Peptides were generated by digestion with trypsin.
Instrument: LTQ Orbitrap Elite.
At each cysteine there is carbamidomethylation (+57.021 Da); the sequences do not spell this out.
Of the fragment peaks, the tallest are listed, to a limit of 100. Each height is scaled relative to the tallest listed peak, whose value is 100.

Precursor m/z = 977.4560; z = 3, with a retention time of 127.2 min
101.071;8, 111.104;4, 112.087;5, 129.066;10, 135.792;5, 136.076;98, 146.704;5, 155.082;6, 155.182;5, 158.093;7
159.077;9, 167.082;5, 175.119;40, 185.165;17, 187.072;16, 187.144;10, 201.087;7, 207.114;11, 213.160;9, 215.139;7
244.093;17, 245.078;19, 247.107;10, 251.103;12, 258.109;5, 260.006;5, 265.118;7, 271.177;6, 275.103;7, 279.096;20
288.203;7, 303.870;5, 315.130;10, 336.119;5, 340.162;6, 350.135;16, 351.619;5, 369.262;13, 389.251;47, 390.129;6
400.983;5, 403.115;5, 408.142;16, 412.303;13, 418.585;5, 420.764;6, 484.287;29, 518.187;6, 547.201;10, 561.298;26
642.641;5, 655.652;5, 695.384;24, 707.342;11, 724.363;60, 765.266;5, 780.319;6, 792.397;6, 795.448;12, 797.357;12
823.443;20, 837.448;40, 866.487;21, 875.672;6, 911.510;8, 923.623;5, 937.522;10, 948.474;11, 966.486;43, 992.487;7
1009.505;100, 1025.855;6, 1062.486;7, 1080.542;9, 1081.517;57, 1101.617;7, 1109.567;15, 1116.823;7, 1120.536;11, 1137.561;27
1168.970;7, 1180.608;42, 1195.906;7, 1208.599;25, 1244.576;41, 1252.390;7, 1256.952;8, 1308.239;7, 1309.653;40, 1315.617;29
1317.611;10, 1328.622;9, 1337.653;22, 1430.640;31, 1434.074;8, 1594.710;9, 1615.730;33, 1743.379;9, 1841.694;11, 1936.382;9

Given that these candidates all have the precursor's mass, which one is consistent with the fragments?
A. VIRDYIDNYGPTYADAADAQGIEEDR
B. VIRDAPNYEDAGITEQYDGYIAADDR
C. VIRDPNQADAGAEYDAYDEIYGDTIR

Choice C, VIRDPNQADAGAEYDAYDEIYGDTIR.

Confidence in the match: 99%
Fragment matches: 101.071 immonium Q; 112.087 immonium R-NH3; 129.066 internal AG; 136.076 immonium Y; 158.093 y1-NH3; 159.077 internal AD-CO; 175.119 y1; 185.165 a2; 187.072 internal AD; 187.144 internal TI-CO; 201.087 internal AE; 213.160 b2; 215.139 internal TI; 244.093 internal DAG; 245.078 internal DE; 251.103 internal YD-CO; 258.109 internal ADA; 271.177 y2-NH3; 279.096 internal YD; 288.203 y2; 315.130 internal QAD; 336.119 internal YGD; 340.162 internal PNQ; 350.135 internal YDA; 369.262 b3; 389.251 y3; 390.129 internal EYD-H2O; 408.142 internal EYD; 484.287 b4; 561.298 y5; 695.384 b6; 707.342 y6-NH3; 724.363 y6; 795.448 a7; 797.357 y13^2; 823.443 b7; 837.448 y7; 948.474 y8-H2O; 966.486 y8; 992.487 b9-NH3; 1009.505 b9; 1080.542 b10; 1081.517 y9; 1109.567 a11; 1120.536 b11-NH3; 1137.561 b11; 1180.608 a12; 1208.599 b12; 1244.576 y10; 1309.653 a13; 1315.617 y11; 1337.653 b13; 1430.640 y12; 1615.730 b15